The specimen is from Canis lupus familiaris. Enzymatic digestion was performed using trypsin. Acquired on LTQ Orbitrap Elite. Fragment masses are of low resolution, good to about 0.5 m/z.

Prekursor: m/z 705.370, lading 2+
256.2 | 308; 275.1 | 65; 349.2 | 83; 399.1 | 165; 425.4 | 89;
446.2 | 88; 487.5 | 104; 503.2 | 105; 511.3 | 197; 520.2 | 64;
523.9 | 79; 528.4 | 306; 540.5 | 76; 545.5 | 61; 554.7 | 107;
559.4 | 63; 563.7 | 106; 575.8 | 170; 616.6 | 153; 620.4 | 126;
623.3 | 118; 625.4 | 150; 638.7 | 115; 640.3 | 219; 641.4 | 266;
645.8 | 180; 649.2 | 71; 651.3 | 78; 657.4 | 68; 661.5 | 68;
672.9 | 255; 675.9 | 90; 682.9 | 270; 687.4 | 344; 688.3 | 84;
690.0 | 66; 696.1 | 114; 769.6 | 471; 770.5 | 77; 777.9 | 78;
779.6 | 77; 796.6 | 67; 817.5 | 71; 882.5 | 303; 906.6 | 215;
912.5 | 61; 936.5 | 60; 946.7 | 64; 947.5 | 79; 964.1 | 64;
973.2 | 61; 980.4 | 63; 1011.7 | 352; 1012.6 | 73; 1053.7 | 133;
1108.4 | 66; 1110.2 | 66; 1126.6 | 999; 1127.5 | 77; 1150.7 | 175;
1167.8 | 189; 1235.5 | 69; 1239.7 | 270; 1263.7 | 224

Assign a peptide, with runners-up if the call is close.
(cam)-ILDEIEEHNIK
Match confidence: 85%

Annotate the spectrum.
256.2 [a2] | 399.1 [b3] | 511.3 [y4] | 528.4 [b4] | 563.7 [y9²⁺] | 575.8 [b9²⁺] | 620.4 [y10²⁺] | 640.3 [y5] | 641.4 [b5] | 769.6 [y6] | 882.5 [y7] | 1011.7 [y8] | 1012.6 [y8 M+1] | 1126.6 [y9] | 1127.5 [y9 M+1] | 1150.7 [b9] | 1239.7 [y10] | 1263.7 [b10]

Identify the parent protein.
Septin-2 (LOC119868838, A0A8C0PL03), residues 314 to 324 (not unique: other genes encoding it, 1).